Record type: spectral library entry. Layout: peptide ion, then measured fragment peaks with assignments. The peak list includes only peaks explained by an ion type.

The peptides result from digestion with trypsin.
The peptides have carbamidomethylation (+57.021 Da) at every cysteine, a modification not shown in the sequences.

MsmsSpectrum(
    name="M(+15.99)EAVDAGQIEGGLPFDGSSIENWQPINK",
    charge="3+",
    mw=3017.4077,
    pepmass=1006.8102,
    moz=[1731.832, 1487.711, 1372.683, 1315.662, 1287.588, 1228.634, 1174.502, 1060.451, 1028.518, 931.418, 899.473, 866.418, 857.909, 818.330, 785.436, 768.409, 633.251, 599.351, 582.325, 562.216, 504.209, 471.292, 454.265, 447.190, 417.175, 374.239, 360.155, 357.176, 348.122, 325.187, 277.085, 261.155, 245.128, 244.129, 244.093, 243.133, 228.134, 226.118, 217.134, 215.139, 211.144, 183.149, 159.092, 147.112, 130.086, 129.102, 120.081],
    height=[11, 9, 7, 5, 11, 7, 14, 6, 14, 9, 9, 23, 4, 18, 5, 10, 6, 8, 9, 6, 7, 100, 5, 8, 6, 5, 12, 5, 15, 9, 9, 30, 8, 4, 5, 4, 6, 6, 16, 4, 6, 7, 5, 10, 4, 10, 9],
    annotation=["y15", "y13", "y12", "y11", "b13", "y10", "b12", "b10", "y8", "b9", "y7", "y15(2+)", "y15-NH3(2+)", "b8", "y6", "y6-NH3", "b6", "y5", "y5-NH3", "b5", "internal PFDGS", "y4", "y4-NH3", "b4", "internal PFDG", "y3", "internal PFD", "internal IEN", "b3", "internal PIN", "b2", "y2", "internal PF", "y2-NH3", "internal EN", "internal IE", "internal IN", "internal QP", "internal PF-CO", "internal IE-CO", "internal LP", "internal LP-CO", "imm. W", "y1", "y1-NH3", "y1-H2O", "imm. F"]
)
Confidence: secure, 99%

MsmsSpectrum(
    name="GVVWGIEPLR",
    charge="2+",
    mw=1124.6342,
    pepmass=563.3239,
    moz=[969.551, 870.481, 684.402, 627.380, 514.297, 496.286, 427.231, 385.255, 368.228, 288.203, 286.154, 258.160, 256.165, 244.108, 243.133, 215.138, 211.144, 183.149, 175.119, 171.112, 159.091, 157.097, 143.118, 129.102, 102.055],
    height=[10, 70, 100, 16, 18, 5, 10, 34, 13, 9, 7, 9, 13, 6, 5, 5, 16, 11, 32, 7, 40, 20, 6, 55, 8],
    annotation=["y8", "y7", "y6", "y5", "y4", "y4-H2O", "y7-NH3(2+)", "y3", "y3-NH3", "y2", "internal VW", "internal VW-CO", "b3", "internal WG", "internal IE", "internal IE-CO", "internal PL", "internal PL-CO", "y1", "internal GI", "imm. W", "b2", "internal GI-CO", "a2", "imm. E"]
)
Confidence: secure, 99%

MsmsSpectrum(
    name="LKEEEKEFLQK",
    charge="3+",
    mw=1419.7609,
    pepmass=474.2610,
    moz=[1179.587, 1162.571, 1050.538, 1033.513, 921.503, 792.460, 664.364, 654.344, 647.340, 645.833, 590.297, 581.292, 535.323, 518.297, 517.265, 516.771, 516.232, 500.274, 452.249, 396.734, 388.255, 387.186, 371.228, 369.176, 353.218, 277.118, 275.171, 259.092, 258.145, 257.160, 242.186, 242.150, 241.082, 231.097, 225.159, 147.113, 130.086, 129.102, 120.081, 102.055, 101.071],
    height=[3, 2, 3, 5, 3, 4, 11, 19, 3, 4, 12, 14, 11, 2, 5, 3, 3, 1, 3, 3, 7, 4, 3, 3, 3, 3, 8, 3, 16, 6, 5, 3, 4, 4, 2, 16, 13, 100, 7, 4, 4],
    annotation=["y9", "y9-NH3", "y8", "b8", "y7", "y6", "y5", "y10(2+)", "y5-NH3", "y10-NH3(2+)", "y9(2+)", "y9-H2O(2+)", "y4", "y4-NH3", "b8(2+)", "y8-H2O(2+)", "internal KEEE", "b4", "y7-H2O(2+)", "y6(2+)", "y3", "internal KEE", "b3", "internal KEE-H2O", "b3-H2O", "internal EF", "y2", "internal EE", "y2-NH3", "y2-H2O", "b2", "internal LQ", "internal EE-H2O", "internal EE-CO", "b2-NH3", "y1", "y1-NH3", "y1-H2O", "imm. F", "imm. E", "imm. Q"]
)
Confidence: secure, 99%

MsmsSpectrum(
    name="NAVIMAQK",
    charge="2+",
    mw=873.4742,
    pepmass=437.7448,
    moz=[689.401, 590.333, 477.248, 346.208, 331.143, 285.156, 275.171, 268.129, 258.144, 257.160, 186.087, 158.092, 147.113, 130.086, 129.102, 101.071],
    height=[30, 42, 39, 31, 8, 24, 17, 8, 19, 12, 35, 63, 64, 40, 100, 11],
    annotation=["y6", "y5", "y4", "y3", "internal MAQ", "b3", "y2", "b3-NH3", "y2-NH3", "a3", "b2", "a2", "y1", "y1-NH3", "y1-H2O", "imm. Q"]
)
Confidence: secure, 99%